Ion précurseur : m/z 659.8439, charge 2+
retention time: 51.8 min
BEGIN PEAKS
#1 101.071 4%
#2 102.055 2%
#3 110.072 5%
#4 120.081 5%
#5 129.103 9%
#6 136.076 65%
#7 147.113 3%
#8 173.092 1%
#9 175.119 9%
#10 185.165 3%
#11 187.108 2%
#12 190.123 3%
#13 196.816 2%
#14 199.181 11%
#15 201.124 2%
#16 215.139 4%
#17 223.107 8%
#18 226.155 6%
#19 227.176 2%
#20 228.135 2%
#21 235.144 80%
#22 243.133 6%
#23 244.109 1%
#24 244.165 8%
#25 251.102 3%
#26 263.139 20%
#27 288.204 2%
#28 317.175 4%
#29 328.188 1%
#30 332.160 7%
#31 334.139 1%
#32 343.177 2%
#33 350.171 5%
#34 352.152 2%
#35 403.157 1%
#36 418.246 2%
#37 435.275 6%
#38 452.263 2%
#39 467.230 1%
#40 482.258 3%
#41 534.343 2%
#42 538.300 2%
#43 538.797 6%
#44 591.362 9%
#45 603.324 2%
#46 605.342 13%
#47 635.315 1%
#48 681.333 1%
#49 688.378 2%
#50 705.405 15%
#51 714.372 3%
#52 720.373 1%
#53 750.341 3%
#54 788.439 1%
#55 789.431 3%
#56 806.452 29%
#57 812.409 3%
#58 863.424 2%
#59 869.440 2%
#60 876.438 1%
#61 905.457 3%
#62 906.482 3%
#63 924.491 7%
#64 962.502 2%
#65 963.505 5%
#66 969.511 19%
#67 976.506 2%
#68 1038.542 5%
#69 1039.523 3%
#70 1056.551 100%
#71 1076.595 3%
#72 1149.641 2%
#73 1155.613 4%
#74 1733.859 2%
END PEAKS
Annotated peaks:
175.12  y_1 +R
288.20  y_2 +L
435.28  y_3 +F
534.34  y_4 +V
591.36  y_5 +G
705.41  y_6 +N
806.45  y_7 +T
969.51  y_8 +Y
1056.55  y_9 +S
1155.61  y_10 +V
263.14  b_2 +YV
350.17  b_3 +S
418.25  y_3-17
688.38  y_6-17
788.44  y_7-18
789.43  y_7-17
1038.54  y_9-18
1039.52  y_9-17
332.16  b_3-18
235.14  a_2
187.11  VS internal
223.11  SY-28 internal
251.10  SY internal
334.14  SYT-18 internal
352.15  SYT internal
120.08  imm. F
136.08  imm. Y
Best hit: YVSYTNGVFLR
P(correct): 99%
PTMs: none | Elemental formula: C62H91N15O17 | Precursor mass error: +1.1 ppm | Matched intensity: 72% | Bonds covered: 10 of 10 | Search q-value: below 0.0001 | Precursor neutral mass: 1317.673 Da | Stretches of unproven order: none

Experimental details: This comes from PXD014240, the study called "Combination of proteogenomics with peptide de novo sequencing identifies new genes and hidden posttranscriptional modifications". The biological source of the sample is Sordaria macrospora. Experimental condition: strain: R19027 (wild type); genotype: wild type; genome: PRJNA391581; material: mycelium; time: 7 days; medium: BMM liquid medium; method: trypsin digestion, pH 8. enzyme=trypsin.